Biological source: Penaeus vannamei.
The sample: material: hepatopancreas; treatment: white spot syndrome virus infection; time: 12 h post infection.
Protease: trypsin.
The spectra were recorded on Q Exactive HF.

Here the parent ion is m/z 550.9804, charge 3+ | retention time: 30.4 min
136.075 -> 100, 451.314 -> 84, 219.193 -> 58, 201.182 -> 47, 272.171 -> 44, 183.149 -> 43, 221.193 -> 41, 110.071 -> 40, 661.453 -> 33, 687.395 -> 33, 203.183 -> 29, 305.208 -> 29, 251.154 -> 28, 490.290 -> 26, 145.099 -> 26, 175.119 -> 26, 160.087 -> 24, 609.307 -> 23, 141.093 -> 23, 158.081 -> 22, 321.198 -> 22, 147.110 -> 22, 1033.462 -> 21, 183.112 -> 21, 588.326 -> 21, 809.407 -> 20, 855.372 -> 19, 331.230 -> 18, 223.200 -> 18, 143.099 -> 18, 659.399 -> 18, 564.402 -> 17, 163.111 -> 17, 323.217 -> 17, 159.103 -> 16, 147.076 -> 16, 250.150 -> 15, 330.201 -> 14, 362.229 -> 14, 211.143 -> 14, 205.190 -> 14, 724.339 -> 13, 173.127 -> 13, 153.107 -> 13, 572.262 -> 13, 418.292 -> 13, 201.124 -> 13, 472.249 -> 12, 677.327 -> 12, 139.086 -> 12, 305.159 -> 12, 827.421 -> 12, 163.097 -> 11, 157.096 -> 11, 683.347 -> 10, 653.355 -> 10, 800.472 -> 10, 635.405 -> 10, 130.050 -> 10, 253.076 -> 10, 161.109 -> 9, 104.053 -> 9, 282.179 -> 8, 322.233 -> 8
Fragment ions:
- y1 +K[+304.2054], 451.31
- y2 +I, 564.40
- y3 +P, 661.45
- y3 2+, 331.23
- b1 +[+304.2054]-G, 362.23
- b2 +Q, 490.29
- b3 +Y, 653.36
- b5 +SS, 827.42
- b5-H2O, 809.41
- imm Y, 136.08
Suggested sequence: [+304.2054]-GQYSSYPIK[+304.2054]
Confidence: high, 99%
Modifications: an iTRAQ 8-plex tag on the N-terminus and an iTRAQ 8-plex tag on K9
Matched intensity: 24%
Backbone bonds with an ion: 7 of 8
Precursor neutral mass: 1649.919 Da
Stretches of unproven order: none